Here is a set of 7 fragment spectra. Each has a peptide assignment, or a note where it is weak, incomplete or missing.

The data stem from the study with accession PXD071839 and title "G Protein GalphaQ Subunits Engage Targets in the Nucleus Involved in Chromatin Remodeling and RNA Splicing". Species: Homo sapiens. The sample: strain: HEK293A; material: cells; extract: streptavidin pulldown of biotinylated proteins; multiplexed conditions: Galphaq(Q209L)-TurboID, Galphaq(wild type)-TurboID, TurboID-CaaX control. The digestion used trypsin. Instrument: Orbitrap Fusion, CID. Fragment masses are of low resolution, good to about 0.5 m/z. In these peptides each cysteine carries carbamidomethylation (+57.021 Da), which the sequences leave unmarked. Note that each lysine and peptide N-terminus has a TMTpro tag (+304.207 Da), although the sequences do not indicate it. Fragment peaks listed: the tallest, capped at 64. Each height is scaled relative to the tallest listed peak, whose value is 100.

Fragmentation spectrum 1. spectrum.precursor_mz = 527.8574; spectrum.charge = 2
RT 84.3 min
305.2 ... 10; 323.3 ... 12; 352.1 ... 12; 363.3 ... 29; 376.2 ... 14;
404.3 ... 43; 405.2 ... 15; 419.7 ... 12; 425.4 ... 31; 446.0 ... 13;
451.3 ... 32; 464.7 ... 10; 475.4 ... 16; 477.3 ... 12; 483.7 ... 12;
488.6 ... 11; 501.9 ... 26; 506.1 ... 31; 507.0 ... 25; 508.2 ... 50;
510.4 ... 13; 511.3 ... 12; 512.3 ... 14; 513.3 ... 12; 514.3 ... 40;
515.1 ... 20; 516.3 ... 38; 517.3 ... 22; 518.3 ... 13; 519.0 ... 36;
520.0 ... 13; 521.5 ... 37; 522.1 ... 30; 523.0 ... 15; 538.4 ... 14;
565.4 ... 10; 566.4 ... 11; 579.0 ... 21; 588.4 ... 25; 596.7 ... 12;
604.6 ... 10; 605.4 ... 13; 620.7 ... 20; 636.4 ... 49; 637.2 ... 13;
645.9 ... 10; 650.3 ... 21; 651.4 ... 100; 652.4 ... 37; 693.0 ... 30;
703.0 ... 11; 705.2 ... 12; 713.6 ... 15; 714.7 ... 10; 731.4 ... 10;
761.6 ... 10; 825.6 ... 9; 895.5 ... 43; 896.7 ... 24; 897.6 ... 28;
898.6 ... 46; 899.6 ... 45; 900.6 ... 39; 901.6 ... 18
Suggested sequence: no reliable match

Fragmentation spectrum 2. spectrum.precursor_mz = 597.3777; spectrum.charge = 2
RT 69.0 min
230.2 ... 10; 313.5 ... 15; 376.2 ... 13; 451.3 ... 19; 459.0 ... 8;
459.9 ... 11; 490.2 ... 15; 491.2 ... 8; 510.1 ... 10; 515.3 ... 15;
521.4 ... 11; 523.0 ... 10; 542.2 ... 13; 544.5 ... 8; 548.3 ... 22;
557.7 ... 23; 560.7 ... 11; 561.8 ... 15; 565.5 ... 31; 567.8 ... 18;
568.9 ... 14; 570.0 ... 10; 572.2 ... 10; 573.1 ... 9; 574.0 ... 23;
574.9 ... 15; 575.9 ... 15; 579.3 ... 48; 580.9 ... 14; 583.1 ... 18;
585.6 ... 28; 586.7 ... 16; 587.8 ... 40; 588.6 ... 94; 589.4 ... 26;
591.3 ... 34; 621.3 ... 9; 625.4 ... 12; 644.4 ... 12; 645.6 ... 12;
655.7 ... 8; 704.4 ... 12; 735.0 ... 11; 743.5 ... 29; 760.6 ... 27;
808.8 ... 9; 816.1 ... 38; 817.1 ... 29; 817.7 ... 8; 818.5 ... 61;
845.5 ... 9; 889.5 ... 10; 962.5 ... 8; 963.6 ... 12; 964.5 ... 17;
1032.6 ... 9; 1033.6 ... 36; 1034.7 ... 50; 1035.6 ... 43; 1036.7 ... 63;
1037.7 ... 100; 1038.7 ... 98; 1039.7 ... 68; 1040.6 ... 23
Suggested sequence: unknown

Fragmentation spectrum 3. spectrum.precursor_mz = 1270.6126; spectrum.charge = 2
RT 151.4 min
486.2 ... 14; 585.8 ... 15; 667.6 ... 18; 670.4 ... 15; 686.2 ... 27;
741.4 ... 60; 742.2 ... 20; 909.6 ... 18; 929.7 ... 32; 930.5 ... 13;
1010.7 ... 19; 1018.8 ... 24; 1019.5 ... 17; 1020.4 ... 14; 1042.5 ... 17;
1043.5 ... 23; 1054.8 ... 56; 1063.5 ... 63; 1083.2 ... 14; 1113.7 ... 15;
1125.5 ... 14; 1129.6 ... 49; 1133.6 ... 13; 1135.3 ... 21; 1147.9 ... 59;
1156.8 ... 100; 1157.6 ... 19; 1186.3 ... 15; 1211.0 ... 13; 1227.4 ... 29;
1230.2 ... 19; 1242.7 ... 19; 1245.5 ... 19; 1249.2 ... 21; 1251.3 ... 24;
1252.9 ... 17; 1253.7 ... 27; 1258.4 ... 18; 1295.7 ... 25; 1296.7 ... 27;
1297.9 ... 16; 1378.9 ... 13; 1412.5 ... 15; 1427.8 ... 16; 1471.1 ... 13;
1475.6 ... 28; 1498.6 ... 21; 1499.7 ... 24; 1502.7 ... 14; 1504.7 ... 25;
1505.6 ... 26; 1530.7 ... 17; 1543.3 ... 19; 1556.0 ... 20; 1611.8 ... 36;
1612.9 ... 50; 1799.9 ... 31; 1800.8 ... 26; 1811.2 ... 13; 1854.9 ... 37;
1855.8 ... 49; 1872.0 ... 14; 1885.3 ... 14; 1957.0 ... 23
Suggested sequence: unassigned

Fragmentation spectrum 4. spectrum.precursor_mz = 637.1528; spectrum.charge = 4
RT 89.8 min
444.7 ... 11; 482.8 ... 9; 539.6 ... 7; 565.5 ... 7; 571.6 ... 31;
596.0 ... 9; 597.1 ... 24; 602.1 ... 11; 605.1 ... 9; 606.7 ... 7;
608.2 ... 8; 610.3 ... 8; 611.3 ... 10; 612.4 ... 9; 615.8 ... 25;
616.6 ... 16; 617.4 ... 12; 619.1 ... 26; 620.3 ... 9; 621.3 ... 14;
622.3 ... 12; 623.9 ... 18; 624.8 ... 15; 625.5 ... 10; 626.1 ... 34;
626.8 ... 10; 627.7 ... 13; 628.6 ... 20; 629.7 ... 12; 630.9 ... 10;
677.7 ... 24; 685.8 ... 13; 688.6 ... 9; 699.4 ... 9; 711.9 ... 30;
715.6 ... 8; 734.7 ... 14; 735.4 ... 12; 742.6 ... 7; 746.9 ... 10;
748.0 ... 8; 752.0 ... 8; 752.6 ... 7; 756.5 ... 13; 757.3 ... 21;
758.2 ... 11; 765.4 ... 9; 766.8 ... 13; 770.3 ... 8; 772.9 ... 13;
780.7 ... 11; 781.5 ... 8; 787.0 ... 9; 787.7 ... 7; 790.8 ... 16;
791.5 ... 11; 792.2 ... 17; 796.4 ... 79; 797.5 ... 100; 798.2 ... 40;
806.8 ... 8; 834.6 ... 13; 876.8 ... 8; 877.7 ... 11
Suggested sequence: unassigned

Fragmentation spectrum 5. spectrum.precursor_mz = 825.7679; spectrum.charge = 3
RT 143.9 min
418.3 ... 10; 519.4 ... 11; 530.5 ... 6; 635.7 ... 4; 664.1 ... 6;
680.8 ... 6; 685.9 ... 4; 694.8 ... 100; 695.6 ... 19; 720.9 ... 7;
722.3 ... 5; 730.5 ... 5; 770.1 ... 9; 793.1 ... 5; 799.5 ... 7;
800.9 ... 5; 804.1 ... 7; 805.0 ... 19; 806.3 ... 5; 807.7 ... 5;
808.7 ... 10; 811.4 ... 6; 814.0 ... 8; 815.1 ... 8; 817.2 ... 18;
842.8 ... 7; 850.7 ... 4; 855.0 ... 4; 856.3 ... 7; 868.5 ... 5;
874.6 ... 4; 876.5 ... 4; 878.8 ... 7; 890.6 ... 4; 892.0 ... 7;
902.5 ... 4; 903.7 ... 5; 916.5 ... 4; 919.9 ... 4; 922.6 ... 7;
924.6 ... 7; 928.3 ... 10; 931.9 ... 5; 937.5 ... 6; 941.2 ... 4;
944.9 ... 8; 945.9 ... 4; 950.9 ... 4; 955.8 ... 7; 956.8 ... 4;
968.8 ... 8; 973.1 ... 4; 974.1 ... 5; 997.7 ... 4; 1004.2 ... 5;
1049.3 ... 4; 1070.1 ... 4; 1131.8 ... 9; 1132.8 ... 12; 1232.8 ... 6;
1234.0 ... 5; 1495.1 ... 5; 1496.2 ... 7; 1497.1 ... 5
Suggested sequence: no reliable match

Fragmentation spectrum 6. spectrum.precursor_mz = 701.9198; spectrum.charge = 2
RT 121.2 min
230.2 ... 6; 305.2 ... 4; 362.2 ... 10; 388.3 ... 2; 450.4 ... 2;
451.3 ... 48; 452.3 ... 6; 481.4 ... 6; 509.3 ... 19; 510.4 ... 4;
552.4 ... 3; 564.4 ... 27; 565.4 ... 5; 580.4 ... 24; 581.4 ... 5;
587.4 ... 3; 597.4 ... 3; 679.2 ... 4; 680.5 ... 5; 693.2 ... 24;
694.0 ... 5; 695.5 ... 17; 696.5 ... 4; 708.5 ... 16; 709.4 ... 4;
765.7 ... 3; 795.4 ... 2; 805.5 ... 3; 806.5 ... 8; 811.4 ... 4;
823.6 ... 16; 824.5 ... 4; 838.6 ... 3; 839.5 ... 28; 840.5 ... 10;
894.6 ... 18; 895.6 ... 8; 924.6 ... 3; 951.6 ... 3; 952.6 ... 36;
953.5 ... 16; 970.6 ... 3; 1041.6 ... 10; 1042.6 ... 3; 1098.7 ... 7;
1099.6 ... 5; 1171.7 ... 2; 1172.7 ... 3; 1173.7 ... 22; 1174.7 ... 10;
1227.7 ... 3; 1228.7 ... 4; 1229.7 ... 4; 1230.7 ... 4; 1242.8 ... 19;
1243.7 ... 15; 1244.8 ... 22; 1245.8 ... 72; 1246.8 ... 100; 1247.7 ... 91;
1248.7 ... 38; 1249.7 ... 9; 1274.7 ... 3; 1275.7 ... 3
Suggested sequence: FGAESRK - medium, 80%
Labelled peaks:
- 451.3: y1
- 452.3: b1
- 481.4: a2
- 509.3: b2
- 510.4: b2 isotope
- 552.4: a3
- 580.4: b3
- 581.4: b3 isotope
- 693.2: precursor-H2O 2+
- 709.4: b4
- 805.5: y4-H2O
- 806.5: y4-NH3
- 823.6: y4
- 824.5: y4 isotope
- 894.6: y5
- 895.6: y5 isotope
- 924.6: a6
- 951.6: y6
- 952.6: b6
- 953.5: b6 isotope

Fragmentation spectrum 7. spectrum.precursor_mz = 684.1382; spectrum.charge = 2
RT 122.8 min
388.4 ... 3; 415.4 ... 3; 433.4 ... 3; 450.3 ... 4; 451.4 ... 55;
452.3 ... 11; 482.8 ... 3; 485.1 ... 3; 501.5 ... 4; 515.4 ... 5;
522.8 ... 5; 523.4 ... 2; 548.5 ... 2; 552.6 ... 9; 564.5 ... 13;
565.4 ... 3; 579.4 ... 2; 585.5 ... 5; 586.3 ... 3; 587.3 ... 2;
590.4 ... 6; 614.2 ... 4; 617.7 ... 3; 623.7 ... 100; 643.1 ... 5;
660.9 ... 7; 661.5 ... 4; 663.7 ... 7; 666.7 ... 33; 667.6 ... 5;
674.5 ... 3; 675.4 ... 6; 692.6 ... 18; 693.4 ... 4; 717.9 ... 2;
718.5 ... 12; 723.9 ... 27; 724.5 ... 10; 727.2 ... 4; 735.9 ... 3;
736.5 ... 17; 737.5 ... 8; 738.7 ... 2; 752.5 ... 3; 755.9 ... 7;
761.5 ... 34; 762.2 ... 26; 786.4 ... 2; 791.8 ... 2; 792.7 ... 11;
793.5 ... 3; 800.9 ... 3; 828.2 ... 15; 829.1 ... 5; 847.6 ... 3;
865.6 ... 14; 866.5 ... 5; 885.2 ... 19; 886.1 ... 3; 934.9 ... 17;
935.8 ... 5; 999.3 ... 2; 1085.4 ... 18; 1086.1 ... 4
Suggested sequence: unidentified